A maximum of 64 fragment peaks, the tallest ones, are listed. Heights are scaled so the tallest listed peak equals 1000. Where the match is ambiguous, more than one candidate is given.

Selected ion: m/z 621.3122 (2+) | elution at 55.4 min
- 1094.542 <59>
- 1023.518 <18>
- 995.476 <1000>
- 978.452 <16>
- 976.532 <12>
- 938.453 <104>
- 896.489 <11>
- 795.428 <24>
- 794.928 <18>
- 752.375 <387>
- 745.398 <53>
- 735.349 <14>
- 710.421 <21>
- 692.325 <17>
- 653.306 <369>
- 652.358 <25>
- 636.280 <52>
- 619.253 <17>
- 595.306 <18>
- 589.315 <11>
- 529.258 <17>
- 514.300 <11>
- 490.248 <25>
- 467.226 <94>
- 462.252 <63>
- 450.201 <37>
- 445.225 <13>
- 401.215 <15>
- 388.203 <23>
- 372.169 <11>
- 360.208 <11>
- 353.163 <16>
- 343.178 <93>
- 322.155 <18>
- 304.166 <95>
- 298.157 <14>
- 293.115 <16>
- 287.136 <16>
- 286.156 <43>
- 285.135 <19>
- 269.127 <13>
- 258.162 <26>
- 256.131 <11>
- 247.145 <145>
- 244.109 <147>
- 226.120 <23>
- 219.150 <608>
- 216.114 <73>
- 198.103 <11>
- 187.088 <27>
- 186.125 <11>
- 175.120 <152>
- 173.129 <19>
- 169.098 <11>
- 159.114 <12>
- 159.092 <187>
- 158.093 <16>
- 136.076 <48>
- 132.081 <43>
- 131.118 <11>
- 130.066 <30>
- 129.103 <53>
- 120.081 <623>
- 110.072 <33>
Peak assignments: 120.081 = imm F; 136.076 = imm Y; 158.093 = y1-NH3; 159.092 = imm W; 175.120 = y1; 216.114 = int(GW-CO); 219.150 = a2; 244.109 = int(GW); 247.145 = b2; 286.156 = b3-H2O; 287.136 = y2-NH3; 293.115 = int(YE); 304.166 = b3; 343.178 = int(VGW); 450.201 = y3-NH3; 462.252 = a4; 467.226 = y3; 490.248 = b4; 529.258 = int(GWVW); 589.315 = b5; 636.280 = y4-NH3; 653.306 = y4; 735.349 = y5-NH3; 752.375 = y5; 938.453 = b7; 978.452 = y7-NH3; 995.476 = y7; 1094.542 = y8
Leading candidate: FVGWVWYER - 0.99
Modifications: none | Molecular formula: C63H80N14O13 | Precursor mass error: +5.6 ppm | Backbone bonds with an ion: 8 of 8 | Protein: Beta-glucuronidase (GUSB, P08236) | Position in protein: 95-103 | Organism: Homo sapiens | Residues the ladder does not order: none

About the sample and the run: The sample was obtained from Homo sapiens. Fragmentation was done with HCD.